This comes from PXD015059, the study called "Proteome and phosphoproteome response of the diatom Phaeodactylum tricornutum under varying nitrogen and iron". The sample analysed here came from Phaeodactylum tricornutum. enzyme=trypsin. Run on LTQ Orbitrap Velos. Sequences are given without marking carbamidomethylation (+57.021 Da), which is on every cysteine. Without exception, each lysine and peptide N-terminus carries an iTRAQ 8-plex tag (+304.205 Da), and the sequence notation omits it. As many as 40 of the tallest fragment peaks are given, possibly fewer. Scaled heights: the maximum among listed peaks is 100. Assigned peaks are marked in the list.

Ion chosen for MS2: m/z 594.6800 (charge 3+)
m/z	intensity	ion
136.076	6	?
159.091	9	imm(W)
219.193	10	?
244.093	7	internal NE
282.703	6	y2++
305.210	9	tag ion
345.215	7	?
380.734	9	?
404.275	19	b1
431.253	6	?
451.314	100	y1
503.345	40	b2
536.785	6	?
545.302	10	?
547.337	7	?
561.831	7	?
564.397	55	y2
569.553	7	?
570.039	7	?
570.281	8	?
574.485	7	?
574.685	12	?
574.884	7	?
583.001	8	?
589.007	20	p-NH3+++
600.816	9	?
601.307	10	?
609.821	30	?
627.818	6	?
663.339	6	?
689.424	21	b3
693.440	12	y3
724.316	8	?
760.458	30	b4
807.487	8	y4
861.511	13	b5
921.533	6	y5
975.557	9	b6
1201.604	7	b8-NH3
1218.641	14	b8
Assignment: VVWATNNEIK (0.99)
Formula: C67[13C]14H132N20[15N]2O22
Bond coverage: 9 of 9
Source protein: Coatomer subunit beta' (COPbeta2, B7FZS9)
Position in protein: 314-323
Order not shown by the fragments: none